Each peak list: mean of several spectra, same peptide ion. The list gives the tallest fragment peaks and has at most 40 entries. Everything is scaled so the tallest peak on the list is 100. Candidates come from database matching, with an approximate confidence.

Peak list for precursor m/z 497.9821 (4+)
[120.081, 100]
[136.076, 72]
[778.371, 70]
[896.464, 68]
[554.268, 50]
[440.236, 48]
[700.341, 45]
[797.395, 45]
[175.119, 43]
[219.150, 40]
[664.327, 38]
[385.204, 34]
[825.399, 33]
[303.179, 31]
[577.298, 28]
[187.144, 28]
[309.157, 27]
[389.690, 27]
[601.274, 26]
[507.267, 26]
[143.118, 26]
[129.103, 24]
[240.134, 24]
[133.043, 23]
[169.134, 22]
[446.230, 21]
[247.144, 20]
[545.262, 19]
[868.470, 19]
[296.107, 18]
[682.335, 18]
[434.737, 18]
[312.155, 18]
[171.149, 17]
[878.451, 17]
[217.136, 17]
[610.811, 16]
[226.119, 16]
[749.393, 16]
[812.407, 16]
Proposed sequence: AGVC(cam)YSMLDTINSHHQR (very high)
Chemical formula: C82H129N27O27S2
Monoisotopic mass: 1987.8993 Da
Explained intensity: 39%
Backbone bonds with an ion: 9 of 16
Stretches of unproven order: A1-M7, D9-T10
Assignments: 175.119 (y1 +R); 303.179 (y2 +Q); 440.236 (y3 +H); 577.298 (y4 +H); 664.327 (y5 +S); 778.371 (y6 +N); 389.690 (y6^2+); 446.230 (y7^2+ +I); 554.268 (y9^2+ +DT); 610.811 (y10^2+ +L); 545.262 (y9-H2O^2+); 133.043 (immonium C(cam)); 136.076 (immonium Y)

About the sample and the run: Organism(s): Escherichia coli. Fragmentation | HCD.